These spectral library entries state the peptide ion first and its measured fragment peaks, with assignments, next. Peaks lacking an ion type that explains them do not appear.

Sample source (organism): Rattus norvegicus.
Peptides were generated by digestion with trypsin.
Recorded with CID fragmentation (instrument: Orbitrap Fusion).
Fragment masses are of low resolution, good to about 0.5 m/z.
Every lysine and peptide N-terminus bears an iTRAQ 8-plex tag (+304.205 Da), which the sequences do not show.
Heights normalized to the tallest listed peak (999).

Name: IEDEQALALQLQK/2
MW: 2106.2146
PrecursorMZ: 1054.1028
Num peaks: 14
451.38 436 y1
662.42 721 b3
919.50 477 b5
933.70 753 y5
934.53 559 y5 isotope
990.54 443 b6
1004.71 999 y6
1005.63 574 y6 isotope
1103.69 596 b7
1174.64 693 b8
1175.67 446 b8 isotope
1188.80 342 y8
1287.74 385 b9
1445.90 416 y10
Probability correct: 0.99